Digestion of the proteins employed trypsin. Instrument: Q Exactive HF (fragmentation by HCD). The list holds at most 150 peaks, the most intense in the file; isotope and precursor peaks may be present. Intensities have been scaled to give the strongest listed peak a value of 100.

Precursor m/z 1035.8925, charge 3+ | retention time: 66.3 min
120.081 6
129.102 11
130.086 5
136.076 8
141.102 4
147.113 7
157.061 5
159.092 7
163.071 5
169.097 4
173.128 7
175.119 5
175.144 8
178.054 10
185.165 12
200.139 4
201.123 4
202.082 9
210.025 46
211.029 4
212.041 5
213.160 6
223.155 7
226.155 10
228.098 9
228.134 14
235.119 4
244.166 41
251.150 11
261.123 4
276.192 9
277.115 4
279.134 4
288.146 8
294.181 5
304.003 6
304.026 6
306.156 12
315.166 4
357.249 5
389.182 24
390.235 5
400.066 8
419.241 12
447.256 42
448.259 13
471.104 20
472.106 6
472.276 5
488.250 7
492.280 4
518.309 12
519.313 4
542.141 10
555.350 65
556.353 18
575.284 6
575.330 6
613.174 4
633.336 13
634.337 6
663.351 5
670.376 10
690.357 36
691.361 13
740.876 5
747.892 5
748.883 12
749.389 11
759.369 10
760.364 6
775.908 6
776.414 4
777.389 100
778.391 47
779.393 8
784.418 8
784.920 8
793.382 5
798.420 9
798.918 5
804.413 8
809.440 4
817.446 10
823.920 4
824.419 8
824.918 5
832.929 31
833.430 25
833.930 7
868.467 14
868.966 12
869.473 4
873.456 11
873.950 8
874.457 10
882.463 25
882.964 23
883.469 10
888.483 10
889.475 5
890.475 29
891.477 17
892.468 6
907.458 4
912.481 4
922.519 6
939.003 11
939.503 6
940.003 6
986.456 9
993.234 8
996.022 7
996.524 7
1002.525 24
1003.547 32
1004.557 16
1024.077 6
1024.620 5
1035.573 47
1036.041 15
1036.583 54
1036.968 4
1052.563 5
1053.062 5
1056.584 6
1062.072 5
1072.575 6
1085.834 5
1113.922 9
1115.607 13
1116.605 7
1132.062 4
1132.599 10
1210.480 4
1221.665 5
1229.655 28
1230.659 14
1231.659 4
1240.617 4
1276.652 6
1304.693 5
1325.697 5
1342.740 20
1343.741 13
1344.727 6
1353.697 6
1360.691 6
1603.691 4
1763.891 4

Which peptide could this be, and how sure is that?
{"APHLVGPHLGLETGNGGGVINLNAFDPTLPK": "99%"}

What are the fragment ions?
147.11,y1
244.17,y2
357.25,y3
555.35,y5
670.38,y6
817.45,y7
888.48,y8
1002.53,y9
1115.61,y10
1229.66,y11
1342.74,y12
892.47,y18 2+
169.10,b2
306.16,b3
419.24,b4
518.31,b5
575.33,b6
809.44,b8
922.52,b9
1221.67,b12
775.91,b16 2+
804.41,b17 2+
832.93,b18 2+
882.46,b19 2+
939.00,b20 2+
996.02,b21 2+
1052.56,b22 2+
129.10,y1-H2O
130.09,y1-NH3
226.16,y2-H2O
1325.70,y12-NH3
798.42,y16-NH3 2+
288.15,b3-H2O
823.92,b18-H2O 2+
824.42,b18-NH3 2+
873.46,b19-H2O 2+
141.10,a2
120.08,F immonium
519.31,b5 isotope
556.35,y5 isotope
776.41,b16 2+ isotope
798.92,y16-NH3 2+ isotope
824.92,b18-NH3 2+ isotope
833.43,b18 2+ isotope
833.93,b18 2+ 2nd isotope
882.96,b19 2+ isotope
883.47,b19 2+ 2nd isotope
939.50,b20 2+ isotope
940.00,b20 2+ 2nd isotope
996.52,b21 2+ isotope
1053.06,b22 2+ isotope
1116.61,y10 isotope
1230.66,y11 isotope
1231.66,y11 2nd isotope
1343.74,y12 isotope

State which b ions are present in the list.
b2, b3, b4, b5, b6, b8, b9, b12, b16, b17, b18, b19, b20, b21 and b22.

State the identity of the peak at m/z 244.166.
m/z 244.166 is labelled y2, which refers to the last 2 residues (PK), charge 1+.